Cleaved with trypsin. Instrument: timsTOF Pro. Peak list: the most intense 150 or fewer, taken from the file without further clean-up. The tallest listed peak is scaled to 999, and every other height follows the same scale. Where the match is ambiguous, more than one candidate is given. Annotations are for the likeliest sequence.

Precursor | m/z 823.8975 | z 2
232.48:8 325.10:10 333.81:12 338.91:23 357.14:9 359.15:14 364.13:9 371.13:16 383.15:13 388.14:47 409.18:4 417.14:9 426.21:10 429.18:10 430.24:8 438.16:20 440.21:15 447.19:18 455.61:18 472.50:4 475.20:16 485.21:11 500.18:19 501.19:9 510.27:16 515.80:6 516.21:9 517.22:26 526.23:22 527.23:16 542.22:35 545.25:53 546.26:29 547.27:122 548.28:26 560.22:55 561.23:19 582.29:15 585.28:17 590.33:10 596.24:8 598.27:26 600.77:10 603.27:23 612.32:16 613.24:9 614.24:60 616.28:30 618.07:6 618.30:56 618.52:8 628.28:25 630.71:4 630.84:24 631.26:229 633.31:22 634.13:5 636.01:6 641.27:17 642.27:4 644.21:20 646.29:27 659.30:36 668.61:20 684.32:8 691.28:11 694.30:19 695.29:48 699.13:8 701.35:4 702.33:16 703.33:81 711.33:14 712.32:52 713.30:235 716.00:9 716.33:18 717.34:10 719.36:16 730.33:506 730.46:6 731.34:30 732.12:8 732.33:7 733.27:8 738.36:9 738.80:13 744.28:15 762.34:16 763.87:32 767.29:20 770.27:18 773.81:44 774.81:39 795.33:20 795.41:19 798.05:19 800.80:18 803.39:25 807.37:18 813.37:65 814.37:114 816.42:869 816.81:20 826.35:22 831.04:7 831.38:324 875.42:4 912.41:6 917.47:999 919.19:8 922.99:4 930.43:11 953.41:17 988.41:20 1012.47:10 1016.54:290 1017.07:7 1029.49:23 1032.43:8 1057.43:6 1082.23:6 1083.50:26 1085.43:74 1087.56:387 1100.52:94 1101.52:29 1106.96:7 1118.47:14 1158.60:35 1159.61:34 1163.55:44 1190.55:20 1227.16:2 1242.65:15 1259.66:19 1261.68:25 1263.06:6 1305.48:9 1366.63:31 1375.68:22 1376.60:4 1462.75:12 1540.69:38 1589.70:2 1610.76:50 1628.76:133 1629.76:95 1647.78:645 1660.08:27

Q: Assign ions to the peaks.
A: 547.27: y5 | 719.36: y7 +TA | 816.42: y8 +P | 917.47: y9 +T | 1016.54: y10 +V | 1087.56: y11 +A | 1158.60: y12 +A | 1259.66: y13 +T | 388.14: b4 | 560.22: b6 +TA | 631.26: b7 +A | 730.33: b8 +V | 831.38: b9 +T | 1029.49: b11 +PT | 1100.52: b12 +A | 701.35: y7-H2O | 702.33: y7-NH3 | 1242.65: y13-NH3 | 542.22: b6-H2O | 613.24: b7-H2O | 614.24: b7-NH3 | 712.32: b8-H2O | 713.30: b8-NH3 | 813.37: b9-H2O | 814.37: b9-NH3 | 1012.47: b11-NH3 | 1083.50: b12-NH3 | 603.27: a7 | 359.15: internal-DTAA | 548.28: y5 isotope | 561.23: b6 isotope | 731.34: b8 isotope | 1101.52: b12 isotope | 1159.61: y12 isotope

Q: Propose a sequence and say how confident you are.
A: NASDTAAVTPTAPSTSR
Conf.: very high

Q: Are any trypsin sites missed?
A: None present.